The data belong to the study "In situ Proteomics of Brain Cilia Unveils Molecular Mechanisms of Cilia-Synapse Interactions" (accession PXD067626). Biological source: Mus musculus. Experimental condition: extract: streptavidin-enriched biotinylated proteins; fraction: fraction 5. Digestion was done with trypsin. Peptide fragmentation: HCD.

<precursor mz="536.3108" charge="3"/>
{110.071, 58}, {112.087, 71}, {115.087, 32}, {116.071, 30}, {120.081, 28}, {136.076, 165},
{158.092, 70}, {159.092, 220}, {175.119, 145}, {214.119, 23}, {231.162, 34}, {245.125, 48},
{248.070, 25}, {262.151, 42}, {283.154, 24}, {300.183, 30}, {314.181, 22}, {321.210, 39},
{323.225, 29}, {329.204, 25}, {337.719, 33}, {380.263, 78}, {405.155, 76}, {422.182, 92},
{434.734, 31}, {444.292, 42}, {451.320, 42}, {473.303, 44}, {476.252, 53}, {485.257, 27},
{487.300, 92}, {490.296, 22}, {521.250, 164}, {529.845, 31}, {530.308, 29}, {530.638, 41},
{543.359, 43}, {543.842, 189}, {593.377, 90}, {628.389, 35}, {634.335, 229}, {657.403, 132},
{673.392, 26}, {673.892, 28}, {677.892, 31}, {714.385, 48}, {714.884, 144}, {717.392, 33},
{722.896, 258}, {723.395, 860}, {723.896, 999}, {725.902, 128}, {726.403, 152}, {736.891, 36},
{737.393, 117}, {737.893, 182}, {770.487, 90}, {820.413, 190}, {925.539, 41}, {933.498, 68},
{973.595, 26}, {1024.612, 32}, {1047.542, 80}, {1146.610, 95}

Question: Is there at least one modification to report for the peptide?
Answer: Yes, report a TMTpro tag on the N-terminus and carbamidomethylation on C8.

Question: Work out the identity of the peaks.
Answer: y1 (175.119), y2 (262.151), y3 (422.182), y4 (521.250), y5 (634.335), y6 (820.413), y7 (933.498), y8 (1047.542), y9 (1146.610), b1^2+ (231.162), b3^2+ (337.719), b5 (973.595), b5^2+ (487.300), b6^2+ (543.842), b7^2+ (593.377), b8^2+ (673.392), y1-NH3 (158.092), y2-NH3 (245.125), y3-NH3 (405.155), b2-NH3 (543.359), b3-NH3 (657.403), b3-NH3^2+ (329.204), b4-NH3 (770.487), prec-H2O^3+ (530.308), prec-NH3^3+ (530.638), imm(R-NH3) (112.087), imm(W) (159.092), b8^2+ 13C (673.892)

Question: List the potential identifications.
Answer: (+304.21)-RVNLWLVC(+57.02)SR
Reliability: 99%
Could also be: none

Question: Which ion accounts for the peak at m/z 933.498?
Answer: The peak at m/z 933.498 is the ion y7, which here means the last 7 residues (LWLVCSR), charge 1+.

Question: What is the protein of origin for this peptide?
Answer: Unconventional myosin-VI (Myo6, Q64331), residues 783 to 792.

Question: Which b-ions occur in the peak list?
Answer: b1, b3, b5, b6, b7 and b8.